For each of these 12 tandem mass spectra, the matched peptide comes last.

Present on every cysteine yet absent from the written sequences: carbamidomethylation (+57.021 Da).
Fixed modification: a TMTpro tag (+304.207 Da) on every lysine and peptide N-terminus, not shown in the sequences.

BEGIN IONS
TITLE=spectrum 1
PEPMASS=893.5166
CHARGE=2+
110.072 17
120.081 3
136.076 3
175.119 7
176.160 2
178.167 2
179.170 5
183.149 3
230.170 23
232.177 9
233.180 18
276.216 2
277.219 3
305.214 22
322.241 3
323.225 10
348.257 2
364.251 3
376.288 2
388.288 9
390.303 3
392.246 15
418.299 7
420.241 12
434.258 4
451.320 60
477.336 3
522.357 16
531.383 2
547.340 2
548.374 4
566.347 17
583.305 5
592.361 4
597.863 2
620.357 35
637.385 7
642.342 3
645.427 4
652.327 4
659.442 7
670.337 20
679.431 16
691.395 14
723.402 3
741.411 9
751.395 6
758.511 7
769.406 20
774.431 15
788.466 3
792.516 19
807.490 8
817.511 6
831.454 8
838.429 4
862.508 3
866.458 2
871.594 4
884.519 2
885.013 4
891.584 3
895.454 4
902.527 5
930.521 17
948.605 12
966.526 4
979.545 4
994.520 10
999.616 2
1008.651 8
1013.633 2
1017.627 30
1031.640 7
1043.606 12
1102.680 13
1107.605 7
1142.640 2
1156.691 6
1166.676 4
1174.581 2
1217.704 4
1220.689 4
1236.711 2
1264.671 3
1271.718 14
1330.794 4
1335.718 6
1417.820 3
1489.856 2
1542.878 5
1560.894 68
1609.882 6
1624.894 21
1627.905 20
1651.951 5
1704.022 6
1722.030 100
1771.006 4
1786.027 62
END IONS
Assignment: SLDAM(+15.99)GVLLDK (99%)
Mods: oxidation on M5
Precursor mass error: -0.9 ppm
Bonds covered: 9 of 10
What each peak is: 305.214 is intact tag, 364.251 is a1, 392.246 is b1, 451.320 is y1, 477.336 is a2, 566.347 is y2, 592.361 is a3, 620.357 is b3, 679.431 is y3, 691.395 is b4, 774.431 is b5-CH4SO, 792.516 is y4, 831.454 is b6-CH4SO, 838.429 is b5, 884.519 is parent-H2O++, 885.013 is parent-H2O++ M+1, 891.584 is y5, 895.454 is b6, 930.521 is b7-CH4SO, 948.605 is y6, 966.526 is a7, 994.520 is b7, 1031.640 is y7-CH4SO, 1043.606 is b8-CH4SO, 1102.680 is y8-CH4SO, 1107.605 is b8, 1156.691 is b9-CH4SO, 1166.676 is y8, 1217.704 is y9-CH4SO, 1220.689 is b9, 1264.671 is y9-NH3, 1271.718 is b10-CH4SO, 1330.794 is y10-CH4SO, 1335.718 is b10, 1786.027 is parent

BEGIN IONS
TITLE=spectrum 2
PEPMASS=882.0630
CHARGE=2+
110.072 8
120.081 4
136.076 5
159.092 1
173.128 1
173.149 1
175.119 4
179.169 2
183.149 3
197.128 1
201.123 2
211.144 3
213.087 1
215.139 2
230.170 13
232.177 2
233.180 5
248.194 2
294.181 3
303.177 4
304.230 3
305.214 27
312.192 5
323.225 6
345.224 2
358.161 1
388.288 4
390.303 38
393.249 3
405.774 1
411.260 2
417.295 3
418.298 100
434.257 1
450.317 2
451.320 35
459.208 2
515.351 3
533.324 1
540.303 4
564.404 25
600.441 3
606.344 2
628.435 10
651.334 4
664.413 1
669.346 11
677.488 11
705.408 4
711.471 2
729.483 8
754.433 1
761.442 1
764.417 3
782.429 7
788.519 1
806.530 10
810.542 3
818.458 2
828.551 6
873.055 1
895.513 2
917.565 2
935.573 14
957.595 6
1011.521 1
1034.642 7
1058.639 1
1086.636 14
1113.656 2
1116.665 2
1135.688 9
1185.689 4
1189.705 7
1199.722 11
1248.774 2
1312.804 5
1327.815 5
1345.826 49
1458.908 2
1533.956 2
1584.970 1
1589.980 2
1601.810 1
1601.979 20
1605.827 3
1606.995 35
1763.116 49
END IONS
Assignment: LPLTVEEILK (99%)
Mods: only the fixed ones
Precursor mass error: +0.8 ppm
Bonds covered: 9 of 9
What each peak is: 173.128 is int(TV-CO), 183.149 is int(PL-CO), 197.128 is int(LT-H2O), 201.123 is int(TV), 211.144 is int(PL), 215.139 is int(LT), 294.181 is int(PLT-H2O), 305.214 is intact tag, 312.192 is int(PLT), 358.161 is int(VEE), 390.303 is a1, 411.260 is int(PLTV), 418.298 is b1, 451.320 is y1, 459.208 is int(TVEE), 515.351 is b2, 540.303 is int(PLTVE), 564.404 is y2, 600.441 is a3, 628.435 is b3, 664.413 is y9-H2O++, 669.346 is int(PLTVEE), 677.488 is y3, 711.471 is b4-H2O, 729.483 is b4, 788.519 is y4-H2O, 806.530 is y4, 810.542 is b5-H2O, 828.551 is b5, 873.055 is parent-H2O++, 917.565 is y5-H2O, 935.573 is y5, 957.595 is b6, 1034.642 is y6, 1058.639 is a7, 1086.636 is b7, 1135.688 is y7, 1199.722 is b8, 1248.774 is y8, 1312.804 is b9, 1327.815 is y9-H2O, 1345.826 is y9, 1763.116 is parent

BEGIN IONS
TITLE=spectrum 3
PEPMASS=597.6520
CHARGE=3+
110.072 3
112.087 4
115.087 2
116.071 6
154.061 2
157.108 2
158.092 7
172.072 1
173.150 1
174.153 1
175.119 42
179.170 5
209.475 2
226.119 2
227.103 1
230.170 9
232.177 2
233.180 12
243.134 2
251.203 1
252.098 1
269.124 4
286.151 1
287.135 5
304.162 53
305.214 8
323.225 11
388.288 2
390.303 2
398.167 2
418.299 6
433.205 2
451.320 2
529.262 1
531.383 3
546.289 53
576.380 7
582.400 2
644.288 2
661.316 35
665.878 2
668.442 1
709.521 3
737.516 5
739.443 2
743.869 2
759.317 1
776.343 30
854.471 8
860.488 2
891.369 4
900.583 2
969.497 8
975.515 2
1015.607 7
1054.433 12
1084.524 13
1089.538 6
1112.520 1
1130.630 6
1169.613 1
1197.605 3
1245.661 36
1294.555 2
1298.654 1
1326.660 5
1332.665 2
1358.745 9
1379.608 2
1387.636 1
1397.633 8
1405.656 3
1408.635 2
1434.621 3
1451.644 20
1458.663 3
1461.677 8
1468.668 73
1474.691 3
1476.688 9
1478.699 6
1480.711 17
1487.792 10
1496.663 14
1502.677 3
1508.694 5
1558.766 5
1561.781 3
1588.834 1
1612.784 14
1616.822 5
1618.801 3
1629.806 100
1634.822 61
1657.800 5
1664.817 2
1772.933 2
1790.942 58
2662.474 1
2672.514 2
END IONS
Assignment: KYDDDLEER (99%)
Mods: only the fixed ones
Precursor mass error: -0.1 ppm
Bonds covered: 8 of 8
What each peak is: 112.087 is immonium R-NH3, 157.108 is y1-H2O, 158.092 is y1-NH3, 175.119 is y1, 286.151 is y2-H2O, 287.135 is y2-NH3, 304.162 is y2, 305.214 is intact tag, 433.205 is y3, 529.262 is y4-NH3, 546.289 is y4, 644.288 is y5-NH3, 661.316 is y5, 709.521 is a1, 737.516 is b1, 759.317 is y6-NH3, 776.343 is y6, 891.369 is y7, 900.583 is b2, 1015.607 is b3, 1054.433 is y8, 1130.630 is b4, 1245.661 is b5, 1358.745 is b6, 1487.792 is b7, 1588.834 is a8, 1616.822 is b8, 1790.942 is parent

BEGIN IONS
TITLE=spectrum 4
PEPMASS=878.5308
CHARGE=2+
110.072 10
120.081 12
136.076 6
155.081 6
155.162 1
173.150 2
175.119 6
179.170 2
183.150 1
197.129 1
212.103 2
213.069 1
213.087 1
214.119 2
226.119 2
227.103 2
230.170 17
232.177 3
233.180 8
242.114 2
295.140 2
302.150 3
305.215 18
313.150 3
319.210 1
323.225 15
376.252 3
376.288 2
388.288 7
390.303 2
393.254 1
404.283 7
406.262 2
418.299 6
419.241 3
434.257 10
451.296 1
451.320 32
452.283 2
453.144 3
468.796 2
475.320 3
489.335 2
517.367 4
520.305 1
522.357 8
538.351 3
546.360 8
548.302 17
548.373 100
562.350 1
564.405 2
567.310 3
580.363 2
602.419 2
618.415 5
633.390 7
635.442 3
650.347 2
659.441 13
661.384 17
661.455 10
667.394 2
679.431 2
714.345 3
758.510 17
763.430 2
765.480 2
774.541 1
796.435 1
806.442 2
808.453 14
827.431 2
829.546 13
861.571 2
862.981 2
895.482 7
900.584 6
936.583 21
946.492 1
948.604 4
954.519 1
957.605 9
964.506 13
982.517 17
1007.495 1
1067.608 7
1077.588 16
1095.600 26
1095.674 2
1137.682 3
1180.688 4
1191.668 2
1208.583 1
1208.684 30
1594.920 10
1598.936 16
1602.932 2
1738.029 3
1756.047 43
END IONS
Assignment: ENIFSSLIPK (99%)
Mods: only the fixed ones
Precursor mass error: +2.4 ppm
Bonds covered: 9 of 9
What each peak is: 120.081 is immonium F, 305.215 is intact tag, 406.262 is a1, 434.257 is b1, 451.320 is y1, 520.305 is a2, 548.302 is b2, 548.373 is y2, 633.390 is a3, 661.384 is b3, 661.455 is y3, 774.541 is y4, 808.453 is b4, 861.571 is y5, 895.482 is b5, 948.604 is y6, 954.519 is a6, 964.506 is b6-H2O, 982.517 is b6, 1067.608 is a7, 1077.588 is b7-H2O, 1095.600 is b7, 1095.674 is y7, 1180.688 is a8, 1191.668 is b8-NH3, 1208.684 is b8, 1756.047 is parent

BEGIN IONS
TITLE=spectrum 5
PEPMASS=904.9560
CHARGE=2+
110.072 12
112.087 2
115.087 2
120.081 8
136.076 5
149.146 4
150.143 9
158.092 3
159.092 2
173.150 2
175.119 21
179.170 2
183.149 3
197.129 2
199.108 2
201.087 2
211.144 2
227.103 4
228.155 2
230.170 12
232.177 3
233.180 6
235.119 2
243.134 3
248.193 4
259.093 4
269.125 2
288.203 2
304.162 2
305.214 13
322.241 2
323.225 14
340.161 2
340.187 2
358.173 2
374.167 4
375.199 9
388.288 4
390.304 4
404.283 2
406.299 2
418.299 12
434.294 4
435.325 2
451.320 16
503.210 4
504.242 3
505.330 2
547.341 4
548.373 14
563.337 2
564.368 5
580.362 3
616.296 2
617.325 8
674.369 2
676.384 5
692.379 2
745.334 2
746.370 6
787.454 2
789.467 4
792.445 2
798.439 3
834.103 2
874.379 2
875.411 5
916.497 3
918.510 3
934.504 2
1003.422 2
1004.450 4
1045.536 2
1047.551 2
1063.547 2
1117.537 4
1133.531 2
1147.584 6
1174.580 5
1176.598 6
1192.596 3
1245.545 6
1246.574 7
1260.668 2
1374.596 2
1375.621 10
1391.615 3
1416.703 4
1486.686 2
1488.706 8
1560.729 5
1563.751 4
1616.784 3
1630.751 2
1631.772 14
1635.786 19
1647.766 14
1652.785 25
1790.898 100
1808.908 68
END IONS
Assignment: IEELEEEIESER (99%)
Mods: only the fixed ones
Precursor mass error: -2.1 ppm
Bonds covered: 9 of 11
What each peak is: 112.087 is immonium R-NH3, 158.092 is y1-NH3, 175.119 is y1, 304.162 is y2, 305.214 is intact tag, 374.167 is y3-NH3, 390.304 is a1, 418.299 is b1, 503.210 is y4-NH3, 547.341 is b2, 616.296 is y5-NH3, 676.384 is b3, 745.334 is y6-NH3, 789.467 is b4, 874.379 is y7-NH3, 918.510 is b5, 1003.422 is y8-NH3, 1047.551 is b6, 1133.531 is y9, 1176.598 is b7, 1245.545 is y10-NH3, 1374.596 is y11-NH3, 1391.615 is y11, 1616.784 is b11-H2O, 1808.908 is parent

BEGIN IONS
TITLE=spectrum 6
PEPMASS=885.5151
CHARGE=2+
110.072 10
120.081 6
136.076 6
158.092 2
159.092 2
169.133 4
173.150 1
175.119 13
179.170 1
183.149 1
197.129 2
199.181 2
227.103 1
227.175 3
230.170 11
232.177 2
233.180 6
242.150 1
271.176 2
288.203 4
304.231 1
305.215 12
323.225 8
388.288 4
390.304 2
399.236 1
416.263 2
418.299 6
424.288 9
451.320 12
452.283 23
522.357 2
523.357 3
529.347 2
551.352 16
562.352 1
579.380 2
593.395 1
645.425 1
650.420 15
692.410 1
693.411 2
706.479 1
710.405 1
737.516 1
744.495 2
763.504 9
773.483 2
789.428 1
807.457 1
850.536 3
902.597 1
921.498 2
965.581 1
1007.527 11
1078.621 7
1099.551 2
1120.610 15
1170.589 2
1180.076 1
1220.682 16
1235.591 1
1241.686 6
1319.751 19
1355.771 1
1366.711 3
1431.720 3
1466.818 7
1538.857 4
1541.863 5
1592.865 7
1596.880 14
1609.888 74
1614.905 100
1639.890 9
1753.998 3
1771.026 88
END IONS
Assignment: FVVLSNNYLQIR (99%)
Mods: only the fixed ones
Precursor mass error: -0.2 ppm
Bonds covered: 10 of 11
What each peak is: 120.081 is immonium F, 136.076 is immonium Y, 158.092 is y1-NH3, 175.119 is y1, 271.176 is y2-NH3, 288.203 is y2, 305.215 is intact tag, 399.236 is y3-NH3, 416.263 is y3, 424.288 is a1, 452.283 is b1, 523.357 is a2, 529.347 is y4, 551.352 is b2, 650.420 is b3, 692.410 is y5, 763.504 is b4, 789.428 is y6-NH3, 850.536 is b5, 1007.527 is y8, 1078.621 is b7, 1120.610 is y9, 1241.686 is b8

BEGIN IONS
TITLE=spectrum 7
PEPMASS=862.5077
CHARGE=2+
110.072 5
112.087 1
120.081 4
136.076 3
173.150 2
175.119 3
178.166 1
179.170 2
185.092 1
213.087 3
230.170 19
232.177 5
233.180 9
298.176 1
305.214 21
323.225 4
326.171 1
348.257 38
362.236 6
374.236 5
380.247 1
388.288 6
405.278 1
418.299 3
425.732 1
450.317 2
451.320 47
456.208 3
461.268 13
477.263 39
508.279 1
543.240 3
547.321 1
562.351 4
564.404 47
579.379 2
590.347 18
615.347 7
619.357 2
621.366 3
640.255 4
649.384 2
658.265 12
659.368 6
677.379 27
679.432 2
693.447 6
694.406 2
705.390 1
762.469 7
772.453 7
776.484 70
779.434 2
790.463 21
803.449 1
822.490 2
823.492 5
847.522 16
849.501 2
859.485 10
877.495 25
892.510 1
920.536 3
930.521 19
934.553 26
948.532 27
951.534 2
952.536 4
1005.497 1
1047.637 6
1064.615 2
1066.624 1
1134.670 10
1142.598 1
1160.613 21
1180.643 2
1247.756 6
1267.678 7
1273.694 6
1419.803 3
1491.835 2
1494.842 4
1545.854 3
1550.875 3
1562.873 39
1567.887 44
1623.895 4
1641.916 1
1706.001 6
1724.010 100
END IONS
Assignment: GDISISAPDIK (99%)
Mods: only the fixed ones
Precursor mass error: -0.3 ppm
Bonds covered: 10 of 10
What each peak is: 185.092 is int(PD-CO), 213.087 is int(PD), 305.214 is intact tag, 326.171 is int(PDI), 362.236 is b1, 451.320 is y1, 477.263 is b2, 562.351 is a3, 564.404 is y2, 590.347 is b3, 649.384 is a4, 659.368 is b4-H2O, 677.379 is b4, 679.432 is y3, 762.469 is a5, 772.453 is b5-H2O, 776.484 is y4, 790.463 is b5, 847.522 is y5, 849.501 is a6, 859.485 is b6-H2O, 877.495 is b6, 920.536 is a7, 930.521 is b7-H2O, 934.553 is y6, 948.532 is b7, 1047.637 is y7, 1134.670 is y8, 1142.598 is b9-H2O, 1160.613 is b9, 1247.756 is y9, 1273.694 is b10, 1724.010 is parent

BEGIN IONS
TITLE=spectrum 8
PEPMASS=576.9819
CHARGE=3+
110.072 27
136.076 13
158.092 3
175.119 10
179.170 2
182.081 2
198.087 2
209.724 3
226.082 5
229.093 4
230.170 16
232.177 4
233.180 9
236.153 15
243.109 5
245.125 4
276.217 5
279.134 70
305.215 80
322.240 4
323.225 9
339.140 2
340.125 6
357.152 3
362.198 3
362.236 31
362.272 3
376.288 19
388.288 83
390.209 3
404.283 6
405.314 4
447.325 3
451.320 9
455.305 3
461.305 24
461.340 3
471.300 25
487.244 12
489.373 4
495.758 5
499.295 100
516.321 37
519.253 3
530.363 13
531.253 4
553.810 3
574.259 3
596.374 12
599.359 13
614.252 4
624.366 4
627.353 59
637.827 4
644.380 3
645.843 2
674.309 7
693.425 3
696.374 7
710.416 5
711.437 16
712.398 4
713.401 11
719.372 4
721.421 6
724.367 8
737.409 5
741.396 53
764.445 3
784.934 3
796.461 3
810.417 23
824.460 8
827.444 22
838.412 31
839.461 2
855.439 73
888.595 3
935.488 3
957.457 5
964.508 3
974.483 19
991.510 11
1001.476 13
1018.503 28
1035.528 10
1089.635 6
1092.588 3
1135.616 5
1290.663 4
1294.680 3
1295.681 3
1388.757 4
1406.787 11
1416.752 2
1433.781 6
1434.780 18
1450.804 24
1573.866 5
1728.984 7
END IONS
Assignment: GHQNNYKPY (99%)
Mods: only the fixed ones
Precursor mass error: -0.1 ppm
Bonds covered: 8 of 8
What each peak is: 110.072 is immonium H, 136.076 is immonium Y, 182.081 is y1, 229.093 is int(NN), 243.109 is int(QN), 279.134 is y2, 305.215 is intact tag, 357.152 is int(QNN), 362.198 is b4-H2O++, 362.236 is b1, 471.300 is a2, 499.295 is b2, 530.363 is int(KP), 596.374 is int(YK), 599.359 is a3, 627.353 is b3, 693.425 is y3-H2O, 710.416 is int(NYK), 711.437 is y3, 713.401 is a4, 724.367 is b4-NH3, 741.396 is b4, 824.460 is int(NNYK), 827.444 is a5, 838.412 is b5-NH3, 855.439 is b5, 1001.476 is b6-NH3, 1018.503 is b6, 1433.781 is b7-NH3, 1450.804 is b7

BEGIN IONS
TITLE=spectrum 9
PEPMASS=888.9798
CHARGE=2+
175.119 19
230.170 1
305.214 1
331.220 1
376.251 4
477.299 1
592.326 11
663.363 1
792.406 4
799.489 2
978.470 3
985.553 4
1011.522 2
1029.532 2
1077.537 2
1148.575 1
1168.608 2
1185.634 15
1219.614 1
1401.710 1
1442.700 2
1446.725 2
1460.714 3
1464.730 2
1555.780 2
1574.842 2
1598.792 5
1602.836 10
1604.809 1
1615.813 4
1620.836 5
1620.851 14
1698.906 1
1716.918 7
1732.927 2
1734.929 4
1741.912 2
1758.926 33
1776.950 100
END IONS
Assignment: ATDAEGEVAALNRR (99%)
Mods: only the fixed ones
Precursor mass error: -0.0 ppm
Bonds covered: 11 of 13
What each peak is: 175.119 is y1, 305.214 is intact tag, 331.220 is y2, 376.251 is b1, 477.299 is b2, 592.326 is b3, 663.363 is b4, 792.406 is b5, 799.489 is y7, 978.470 is b7, 985.553 is y9, 1077.537 is b8, 1148.575 is b9, 1168.608 is y11-NH3, 1185.634 is y11, 1219.614 is b10, 1401.710 is y13, 1574.842 is a13, 1602.836 is b13, 1776.950 is parent

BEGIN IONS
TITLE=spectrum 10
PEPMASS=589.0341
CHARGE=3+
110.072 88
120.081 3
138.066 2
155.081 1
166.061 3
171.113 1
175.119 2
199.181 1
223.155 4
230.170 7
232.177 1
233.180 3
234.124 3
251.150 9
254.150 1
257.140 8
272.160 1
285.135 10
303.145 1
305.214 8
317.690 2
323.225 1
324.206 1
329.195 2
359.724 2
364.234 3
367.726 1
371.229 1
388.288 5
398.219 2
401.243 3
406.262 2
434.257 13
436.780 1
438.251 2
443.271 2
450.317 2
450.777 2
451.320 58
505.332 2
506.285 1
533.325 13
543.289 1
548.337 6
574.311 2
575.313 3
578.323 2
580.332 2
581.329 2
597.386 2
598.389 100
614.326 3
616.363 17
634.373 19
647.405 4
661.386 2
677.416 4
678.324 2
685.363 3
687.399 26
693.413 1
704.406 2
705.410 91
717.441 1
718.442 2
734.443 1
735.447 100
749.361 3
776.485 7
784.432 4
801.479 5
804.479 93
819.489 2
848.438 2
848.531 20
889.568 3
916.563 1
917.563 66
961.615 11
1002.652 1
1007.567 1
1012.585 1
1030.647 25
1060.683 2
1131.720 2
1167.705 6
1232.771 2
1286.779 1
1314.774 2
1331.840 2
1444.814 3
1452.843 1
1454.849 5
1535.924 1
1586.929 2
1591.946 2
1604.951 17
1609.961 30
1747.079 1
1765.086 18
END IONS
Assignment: EVTAVLLHFK (99%)
Mods: only the fixed ones
Precursor mass error: +0.6 ppm
Bonds covered: 9 of 9
What each peak is: 110.072 is immonium H, 120.081 is immonium F, 171.113 is int(AV), 223.155 is int(LH-CO), 251.150 is int(LH), 254.150 is int(VTA-H2O), 257.140 is int(HF-CO), 272.160 is int(VTA), 285.135 is int(HF), 305.214 is intact tag, 364.234 is int(LLH), 371.229 is int(VTAV), 398.219 is int(LHF), 406.262 is a1, 434.257 is b1, 451.320 is y1, 505.332 is a2, 533.325 is b2, 598.389 is y2, 616.363 is b3-H2O, 634.373 is b3, 677.416 is a4, 687.399 is b4-H2O, 705.410 is b4, 717.441 is y3-H2O, 735.447 is y3, 776.485 is a5, 804.479 is b5, 848.531 is y4, 889.568 is a6, 917.563 is b6, 961.615 is y5, 1002.652 is a7, 1030.647 is b7, 1060.683 is y6, 1131.720 is y7, 1167.705 is b8, 1232.771 is y8, 1286.779 is a9, 1314.774 is b9, 1331.840 is y9, 1765.086 is parent

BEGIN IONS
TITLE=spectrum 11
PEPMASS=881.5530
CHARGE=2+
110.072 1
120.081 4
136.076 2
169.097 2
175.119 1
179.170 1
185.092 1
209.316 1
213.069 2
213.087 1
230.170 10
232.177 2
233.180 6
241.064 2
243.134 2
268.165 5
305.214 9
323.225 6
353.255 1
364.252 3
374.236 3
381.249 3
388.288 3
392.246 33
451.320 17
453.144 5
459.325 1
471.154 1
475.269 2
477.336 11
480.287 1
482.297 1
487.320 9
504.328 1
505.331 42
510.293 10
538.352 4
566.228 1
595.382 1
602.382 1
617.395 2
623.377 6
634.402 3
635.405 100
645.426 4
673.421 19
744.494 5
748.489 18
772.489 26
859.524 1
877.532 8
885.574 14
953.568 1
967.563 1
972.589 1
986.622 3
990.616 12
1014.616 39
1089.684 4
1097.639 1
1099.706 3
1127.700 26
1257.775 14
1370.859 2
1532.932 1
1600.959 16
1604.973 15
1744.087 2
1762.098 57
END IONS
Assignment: SLPAVLEIPSK (99%)
Mods: only the fixed ones
Precursor mass error: +1.0 ppm
Bonds covered: 10 of 10
What each peak is: 169.097 is int(PA), 185.092 is int(PS), 243.134 is int(LE), 268.165 is int(PAV), 305.214 is intact tag, 364.252 is a1, 381.249 is int(LPAV), 392.246 is b1, 451.320 is y1, 477.336 is a2, 487.320 is b2-H2O, 505.331 is b2, 510.293 is int(PAVLE), 538.352 is y2, 602.382 is b3, 617.395 is y3-H2O, 623.377 is int(PAVLEI), 635.405 is y3, 645.426 is a4, 673.421 is b4, 744.494 is a5, 748.489 is y4, 772.489 is b5, 859.524 is y5-H2O, 877.532 is y5, 885.574 is b6, 986.622 is a7, 990.616 is y6, 1014.616 is b7, 1089.684 is y7, 1099.706 is a8, 1127.700 is b8, 1257.775 is y9, 1370.859 is y10, 1762.098 is parent

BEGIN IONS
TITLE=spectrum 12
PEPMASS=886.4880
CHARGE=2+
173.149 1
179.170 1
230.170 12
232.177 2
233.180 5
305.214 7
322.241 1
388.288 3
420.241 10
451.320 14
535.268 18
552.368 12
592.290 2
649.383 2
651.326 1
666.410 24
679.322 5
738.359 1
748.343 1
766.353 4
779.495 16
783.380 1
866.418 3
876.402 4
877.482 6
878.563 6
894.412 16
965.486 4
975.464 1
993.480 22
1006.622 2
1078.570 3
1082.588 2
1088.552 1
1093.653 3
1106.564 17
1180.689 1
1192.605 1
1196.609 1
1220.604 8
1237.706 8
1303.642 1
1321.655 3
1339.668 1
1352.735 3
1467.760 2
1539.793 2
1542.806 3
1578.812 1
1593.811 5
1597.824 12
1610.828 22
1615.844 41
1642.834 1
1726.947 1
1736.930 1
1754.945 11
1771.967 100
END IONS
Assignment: DDGSSQVINTK (99%)
Mods: only the fixed ones
Precursor mass error: +0.3 ppm
Bonds covered: 10 of 10
What each peak is: 305.214 is intact tag, 420.241 is b1, 451.320 is y1, 535.268 is b2, 552.368 is y2, 592.290 is b3, 649.383 is y3-NH3, 651.326 is a4, 666.410 is y3, 679.322 is b4, 738.359 is a5, 748.343 is b5-H2O, 766.353 is b5, 779.495 is y4, 866.418 is a6, 876.402 is b6-H2O, 877.482 is parent-H2O++, 878.563 is y5, 894.412 is b6, 965.486 is a7, 975.464 is b7-H2O, 993.480 is b7, 1006.622 is y6, 1078.570 is a8, 1088.552 is b8-H2O, 1093.653 is y7, 1106.564 is b8, 1180.689 is y8, 1192.605 is a9, 1220.604 is b9, 1237.706 is y9, 1303.642 is b10-H2O, 1321.655 is b10, 1352.735 is y10, 1771.967 is parent

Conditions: The sample was taken from Python bivittatus. Digestion protease: trypsin. Tandem mass spectra were obtained on Q Exactive HF-X. Multiply charged fragments may be listed at their singly charged m/z, since the data were charge-deconvoluted.